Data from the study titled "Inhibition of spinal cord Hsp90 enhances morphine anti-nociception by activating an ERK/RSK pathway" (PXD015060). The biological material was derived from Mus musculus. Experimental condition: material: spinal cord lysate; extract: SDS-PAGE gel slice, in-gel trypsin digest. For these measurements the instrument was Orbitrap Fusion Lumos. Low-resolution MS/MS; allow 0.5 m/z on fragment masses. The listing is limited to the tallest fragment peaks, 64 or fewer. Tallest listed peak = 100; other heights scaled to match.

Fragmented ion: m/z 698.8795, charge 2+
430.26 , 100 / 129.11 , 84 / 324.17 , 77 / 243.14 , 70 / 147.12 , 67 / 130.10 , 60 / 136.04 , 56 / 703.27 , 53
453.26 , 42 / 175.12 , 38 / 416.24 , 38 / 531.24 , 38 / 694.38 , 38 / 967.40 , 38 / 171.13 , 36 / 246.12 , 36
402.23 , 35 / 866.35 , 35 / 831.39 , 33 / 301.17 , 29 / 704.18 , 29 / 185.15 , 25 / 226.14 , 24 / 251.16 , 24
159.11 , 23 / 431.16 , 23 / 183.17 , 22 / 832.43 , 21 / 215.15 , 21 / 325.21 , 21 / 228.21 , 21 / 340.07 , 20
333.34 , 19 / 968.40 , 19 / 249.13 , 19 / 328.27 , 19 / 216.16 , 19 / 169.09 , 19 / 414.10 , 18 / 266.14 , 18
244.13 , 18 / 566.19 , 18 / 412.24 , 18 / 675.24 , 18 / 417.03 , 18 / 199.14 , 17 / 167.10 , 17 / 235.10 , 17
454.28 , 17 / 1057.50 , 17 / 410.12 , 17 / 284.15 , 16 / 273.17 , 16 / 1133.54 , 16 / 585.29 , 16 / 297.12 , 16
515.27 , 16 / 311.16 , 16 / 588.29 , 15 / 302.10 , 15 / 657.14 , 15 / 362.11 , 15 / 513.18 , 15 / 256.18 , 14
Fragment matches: 147.12 = y1 +K | 246.12 = y2 +V | 430.26 = y4 +PS | 531.24 = y5 +T | 694.38 = y6 +Y | 831.39 = y7 +H | 416.24 = y7^2 | 324.17 = b3 +[-17.0265]-QVL | 453.26 = b4 +E | 566.19 = b5 +I | 703.27 = b6 +H | 866.35 = b7 +Y | 967.40 = b8 +T | 129.11 = y1-H2O | 228.21 = y2-H2O | 412.24 = y4-H2O | 1133.54 = b10-H2O | 183.17 = a2 | 136.04 = imm Y | 431.16 = y4+i | 454.28 = b4+i | 704.18 = b6+i | 832.43 = y7+i | 968.40 = b8+i
Matches:
* [-17.0265]-QVLEIHYTPSVK - 99%
Mass error: +3.3 ppm
Backbone bonds with an ion: 8 of 11
Protein: Cell adhesion molecule 2 (Cadm2, Q8BLQ9)
Order taken from the database: Q1-L3, P9-S10